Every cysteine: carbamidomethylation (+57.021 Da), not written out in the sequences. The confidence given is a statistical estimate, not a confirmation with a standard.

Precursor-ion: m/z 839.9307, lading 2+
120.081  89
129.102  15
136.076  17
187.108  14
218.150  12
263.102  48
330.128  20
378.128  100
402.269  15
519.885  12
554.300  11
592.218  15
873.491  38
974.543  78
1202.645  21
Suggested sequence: FDDVDITTLEGAALAK
Posterior probability: 99%
PTMs: none
Monoisotopic mass: 1677.8461 Da
Error: +0.4 ppm
Cleavages seen: 8 of 15
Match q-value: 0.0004
Precursor neutral mass: 1677.847 Da
Assignments: 218.150 -> y2 | 402.269 -> y4 | 873.491 -> y9 | 974.543 -> y10 | 1202.645 -> y12 | 263.102 -> b2 | 378.128 -> b3 | 592.218 -> b5 | 129.102 -> y1-H2O | 330.128 -> internal DDV | 120.081 -> imm. F

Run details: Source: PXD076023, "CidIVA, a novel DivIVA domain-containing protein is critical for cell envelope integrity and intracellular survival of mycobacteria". Sample details: organism: Mycobacterium smegmatis; material: cell lysate immunoprecipitate; treatment: anti-FLAG pull-down; time: 12 h growth. Peptides were produced with trypsin as the protease. Recorded with HCD fragmentation (instrument: orbitrap).